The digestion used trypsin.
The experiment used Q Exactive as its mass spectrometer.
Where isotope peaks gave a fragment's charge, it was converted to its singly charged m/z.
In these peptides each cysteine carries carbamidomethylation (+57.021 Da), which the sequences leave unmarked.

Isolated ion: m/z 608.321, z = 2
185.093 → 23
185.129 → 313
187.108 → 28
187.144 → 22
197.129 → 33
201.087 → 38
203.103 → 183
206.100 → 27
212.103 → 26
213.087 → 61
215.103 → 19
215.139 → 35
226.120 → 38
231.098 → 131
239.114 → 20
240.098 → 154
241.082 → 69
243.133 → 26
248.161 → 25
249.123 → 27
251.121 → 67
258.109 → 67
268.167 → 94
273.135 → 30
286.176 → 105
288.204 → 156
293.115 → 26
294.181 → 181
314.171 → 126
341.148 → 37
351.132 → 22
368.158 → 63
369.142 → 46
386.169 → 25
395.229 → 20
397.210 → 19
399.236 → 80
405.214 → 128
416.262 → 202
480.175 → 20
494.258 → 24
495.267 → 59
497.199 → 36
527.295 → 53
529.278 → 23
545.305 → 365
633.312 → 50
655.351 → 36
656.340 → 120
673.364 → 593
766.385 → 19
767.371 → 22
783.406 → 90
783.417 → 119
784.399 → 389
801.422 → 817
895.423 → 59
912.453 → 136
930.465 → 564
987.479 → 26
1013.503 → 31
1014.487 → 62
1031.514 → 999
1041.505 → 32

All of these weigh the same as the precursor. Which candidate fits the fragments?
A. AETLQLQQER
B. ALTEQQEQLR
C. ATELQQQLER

B fits best. Ion matches (b and y): 4 for A, 9 for B and 4 for C.

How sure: near certain
Ion assignments:
1031.514	y8
801.422	y6
673.364	y5
930.465	y7
784.399	y6-NH3
545.305	y4
185.129	b2
416.262	y3
203.103	int. TE-CO
288.204	y2
240.098	int. EQ-H2O
912.453	y7-H2O
231.098	int. TE
656.340	y5-NH3
286.176	b3
268.167	b3-H2O
783.406	y6-H2O
399.236	y3-NH3
258.109	int. EQ
368.158	int. EQQ-H2O
1014.487	y8-NH3
213.087	int. TE-H2O
527.295	y4-H2O
655.351	y5-H2O
215.139	int. LT
197.129	int. LT-H2O
1013.503	y8-H2O
386.169	int. EQQ
187.144	int. LT-CO
397.210	b4-H2O